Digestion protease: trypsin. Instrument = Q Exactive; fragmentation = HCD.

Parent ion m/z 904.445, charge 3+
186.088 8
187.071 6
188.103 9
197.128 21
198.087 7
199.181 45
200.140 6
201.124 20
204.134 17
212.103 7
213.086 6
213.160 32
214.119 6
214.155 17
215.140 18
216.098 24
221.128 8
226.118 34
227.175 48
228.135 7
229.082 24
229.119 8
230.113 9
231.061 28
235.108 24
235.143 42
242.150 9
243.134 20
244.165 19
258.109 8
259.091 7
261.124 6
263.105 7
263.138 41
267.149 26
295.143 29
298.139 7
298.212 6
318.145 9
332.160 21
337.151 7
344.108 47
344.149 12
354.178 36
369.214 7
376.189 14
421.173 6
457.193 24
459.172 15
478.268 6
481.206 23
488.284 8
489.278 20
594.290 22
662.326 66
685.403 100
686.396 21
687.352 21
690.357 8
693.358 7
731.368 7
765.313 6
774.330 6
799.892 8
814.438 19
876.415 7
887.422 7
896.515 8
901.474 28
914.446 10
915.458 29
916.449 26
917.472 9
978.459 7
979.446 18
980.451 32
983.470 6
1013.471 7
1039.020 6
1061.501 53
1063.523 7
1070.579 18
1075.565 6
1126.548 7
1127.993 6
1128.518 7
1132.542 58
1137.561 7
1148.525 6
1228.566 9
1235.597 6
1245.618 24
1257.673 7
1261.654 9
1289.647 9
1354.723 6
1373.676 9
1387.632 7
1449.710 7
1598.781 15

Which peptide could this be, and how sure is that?
YVW[Dioxidation]LVYEQPQQLAC[Carbamidomethyl]SEPVLSNR [good, 90%]

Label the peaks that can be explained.
376.189 → y3
489.278 → y4
685.403 → y6
814.438 → y7
901.474 → y8
1061.501 → y9
1132.542 → y10
1245.618 → y11
1373.676 → y12
687.352 → y12²⁺
1598.781 → y14
799.892 → y14²⁺
263.138 → b2
481.206 → b3
594.290 → b4
693.358 → b5
235.143 → a2
354.178 → internal QPQ
421.173 → internal YEQ

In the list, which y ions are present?
y3, y4, y6, y7, y8, y9, y10, y11, y12 and y14.

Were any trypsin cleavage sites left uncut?
Missed sites: 0.

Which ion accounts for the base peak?
mz=685.403; ion=y6; description=the last 6 residues (PVLSNR), charge 1+

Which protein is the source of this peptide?
Phosphatidylethanolamine-binding protein 1 (B5G191), residues 120 to 141; the same sequence is also encoded elsewhere (other genes: 3).